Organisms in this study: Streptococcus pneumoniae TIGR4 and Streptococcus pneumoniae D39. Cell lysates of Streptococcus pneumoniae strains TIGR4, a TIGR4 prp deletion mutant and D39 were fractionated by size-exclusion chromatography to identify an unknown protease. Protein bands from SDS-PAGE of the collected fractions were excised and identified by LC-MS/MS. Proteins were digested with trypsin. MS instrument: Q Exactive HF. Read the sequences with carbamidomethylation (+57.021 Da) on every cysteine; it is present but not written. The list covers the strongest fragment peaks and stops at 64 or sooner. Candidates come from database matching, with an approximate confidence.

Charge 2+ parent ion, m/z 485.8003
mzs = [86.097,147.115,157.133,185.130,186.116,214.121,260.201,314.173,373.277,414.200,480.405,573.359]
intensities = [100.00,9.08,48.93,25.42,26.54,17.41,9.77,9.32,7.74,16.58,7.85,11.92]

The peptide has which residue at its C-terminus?
Residue: lysine (K).

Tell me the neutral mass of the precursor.
969.586 Da, i.e. (m/z − 1.00728) × 2.

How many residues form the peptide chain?
Number of residues: 9.

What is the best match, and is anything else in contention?
LANVAEIIK [99%]

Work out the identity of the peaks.
86.097 (Imm-L/I) | 157.133 (a(2)) | 185.130 (b(2)) | 214.121 (int(NV)) | 414.200 (int(NVAE)) | 573.359 (y(5)) | 260.201 (y(2)) | 314.173 (int(AEI)) | 147.115 (y(1)) | 373.277 (y(3))